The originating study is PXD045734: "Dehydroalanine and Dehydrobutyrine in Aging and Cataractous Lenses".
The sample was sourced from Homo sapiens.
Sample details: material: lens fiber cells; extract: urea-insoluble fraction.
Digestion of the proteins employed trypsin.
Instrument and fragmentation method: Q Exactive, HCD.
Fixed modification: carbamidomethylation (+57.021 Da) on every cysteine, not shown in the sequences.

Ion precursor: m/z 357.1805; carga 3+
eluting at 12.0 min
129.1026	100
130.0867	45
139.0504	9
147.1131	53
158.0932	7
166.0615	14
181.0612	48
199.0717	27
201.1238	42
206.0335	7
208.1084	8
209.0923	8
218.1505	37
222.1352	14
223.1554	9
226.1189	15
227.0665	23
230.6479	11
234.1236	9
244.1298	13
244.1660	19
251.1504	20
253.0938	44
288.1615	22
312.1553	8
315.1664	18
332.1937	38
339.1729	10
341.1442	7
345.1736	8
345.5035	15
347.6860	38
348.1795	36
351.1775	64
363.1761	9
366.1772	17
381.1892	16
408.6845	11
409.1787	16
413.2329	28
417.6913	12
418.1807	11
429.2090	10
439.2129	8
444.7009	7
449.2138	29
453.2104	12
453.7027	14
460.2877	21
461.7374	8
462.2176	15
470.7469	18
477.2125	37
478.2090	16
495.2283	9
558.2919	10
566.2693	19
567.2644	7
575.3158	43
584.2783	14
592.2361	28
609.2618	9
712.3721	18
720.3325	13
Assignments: 147.1131 (y1 +K); 218.1505 (y2 +A); 332.1937 (y3 +N); 460.2877 (y4 +K); 230.6479 (y4²⁺); 575.3158 (y5 +D); 288.1615 (y5²⁺); 712.3721 (y6 +H); 413.2329 (y7²⁺ +I); 470.7469 (y8²⁺ +D); 462.2176 (b8²⁺); 129.1026 (y1-H2O); 130.0867 (y1-NH3); 201.1238 (y2-NH3); 315.1664 (y3-NH3); 222.1352 (y4-NH3²⁺); 558.2919 (y5-NH3); 347.6860 (y6-H2O²⁺); 348.1795 (y6-NH3²⁺); 461.7374 (y8-H2O²⁺); 227.0665 (b2-H2O); 477.2125 (b4-H2O); 592.2361 (b5-H2O); 720.3325 (b6-H2O); 417.6913 (b7-H2O²⁺); 418.1807 (b7-NH3²⁺); 453.2104 (b8-H2O²⁺); 453.7027 (b8-NH3²⁺); 351.1775 (p-H2O³⁺); 223.1554 (internal-IH-CO); 244.1298 (internal-DK); 251.1504 (internal-IH); 253.0938 (internal-HD); 366.1772 (internal-DIH); 381.1892 (internal-HDK); 429.2090 (internal-DKNA); 495.2283 (internal-HDKN)
Ranking:
  EDIHDKNAK | secure
Calculated monoisotopic mass: 1068.5200 Da | Bond coverage: 8 of 8